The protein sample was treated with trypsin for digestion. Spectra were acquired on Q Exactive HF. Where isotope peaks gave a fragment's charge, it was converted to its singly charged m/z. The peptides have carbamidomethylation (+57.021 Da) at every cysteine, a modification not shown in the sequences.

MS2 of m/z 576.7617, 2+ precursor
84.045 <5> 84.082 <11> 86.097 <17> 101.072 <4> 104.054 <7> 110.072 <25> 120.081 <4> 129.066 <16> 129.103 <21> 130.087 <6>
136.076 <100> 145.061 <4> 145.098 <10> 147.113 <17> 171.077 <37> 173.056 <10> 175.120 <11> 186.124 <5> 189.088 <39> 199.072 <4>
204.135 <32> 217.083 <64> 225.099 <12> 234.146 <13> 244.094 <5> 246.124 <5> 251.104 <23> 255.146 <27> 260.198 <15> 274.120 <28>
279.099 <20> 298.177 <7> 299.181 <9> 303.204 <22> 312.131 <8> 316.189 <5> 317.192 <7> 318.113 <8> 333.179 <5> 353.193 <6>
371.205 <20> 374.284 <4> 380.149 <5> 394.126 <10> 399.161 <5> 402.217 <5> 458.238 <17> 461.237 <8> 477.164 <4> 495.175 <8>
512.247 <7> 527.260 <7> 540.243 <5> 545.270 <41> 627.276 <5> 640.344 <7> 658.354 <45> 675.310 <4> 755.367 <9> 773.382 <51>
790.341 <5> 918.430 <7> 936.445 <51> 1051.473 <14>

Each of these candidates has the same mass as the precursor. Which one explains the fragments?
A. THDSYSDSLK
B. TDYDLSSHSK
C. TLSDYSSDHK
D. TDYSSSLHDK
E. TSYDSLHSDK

Option B: TDYDLSSHSK.

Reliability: 99%
Identified fragments: 84.082 = immonium K-NH3; 86.097 = immonium L/I; 110.072 = immonium H; 129.103 = y1-H2O; 130.087 = y1-NH3; 136.076 = immonium Y; 147.113 = y1; 189.088 = a2; 199.072 = b2-H2O; 217.083 = b2; 225.099 = internal-SH; 234.146 = y2; 251.104 = internal-DY-CO; 279.099 = internal-DY; 312.131 = internal-SSH; 353.193 = y3-H2O; 371.205 = y3; 380.149 = b3; 394.126 = internal-DYD; 399.161 = internal-SSHS; 458.238 = y4; 477.164 = b4-H2O; 495.175 = b4; 527.260 = y5-H2O; 545.270 = y5; 640.344 = y6-H2O; 658.354 = y6; 755.367 = y7-H2O; 773.382 = y7; 918.430 = y8-H2O; 936.445 = y8; 1051.473 = y9